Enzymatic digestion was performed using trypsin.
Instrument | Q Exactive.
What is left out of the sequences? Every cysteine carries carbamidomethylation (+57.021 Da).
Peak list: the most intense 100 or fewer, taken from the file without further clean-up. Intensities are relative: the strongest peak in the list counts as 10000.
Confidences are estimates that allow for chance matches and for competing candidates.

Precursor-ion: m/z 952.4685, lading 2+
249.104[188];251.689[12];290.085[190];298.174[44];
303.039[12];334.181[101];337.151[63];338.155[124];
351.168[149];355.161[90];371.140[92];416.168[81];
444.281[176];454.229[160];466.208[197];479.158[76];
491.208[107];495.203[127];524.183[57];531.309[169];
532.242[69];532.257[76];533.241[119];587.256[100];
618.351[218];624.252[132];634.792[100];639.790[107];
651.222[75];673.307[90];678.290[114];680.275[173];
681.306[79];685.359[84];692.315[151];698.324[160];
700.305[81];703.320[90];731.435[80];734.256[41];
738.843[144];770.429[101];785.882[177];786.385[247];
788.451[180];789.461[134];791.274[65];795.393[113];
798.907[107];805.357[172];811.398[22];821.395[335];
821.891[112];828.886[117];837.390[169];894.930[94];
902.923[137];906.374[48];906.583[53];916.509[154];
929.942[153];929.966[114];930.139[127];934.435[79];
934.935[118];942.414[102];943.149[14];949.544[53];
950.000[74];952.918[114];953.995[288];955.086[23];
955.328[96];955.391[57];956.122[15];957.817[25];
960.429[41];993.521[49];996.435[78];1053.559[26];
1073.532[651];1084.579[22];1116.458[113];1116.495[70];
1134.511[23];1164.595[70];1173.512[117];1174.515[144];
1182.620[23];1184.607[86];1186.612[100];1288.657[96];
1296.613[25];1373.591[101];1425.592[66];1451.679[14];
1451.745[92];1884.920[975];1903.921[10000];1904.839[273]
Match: VYACEVT[Formyl]HQGLSSPVTK (doubtful, 35%)
Matched peaks: 444.281 y4, 531.309 y5, 618.351 y6, 731.435 y7, 788.451 y8, 916.509 y9, 1053.559 y10, 1182.620 y11, 785.882 y14^2, 821.395 y15^2, 902.923 y16^2, 334.181 b3, 1116.458 b9, 1173.512 b10, 587.256 b10^2, 1373.591 b12, 828.886 b15^2, 770.429 y8-H2O, 1164.595 y11-H2O, 634.792 b11-H2O^2, 1903.921 prec, 786.385 y14^2+i, 789.461 y8+i, 821.891 y15^2+i, 1174.515 b10+i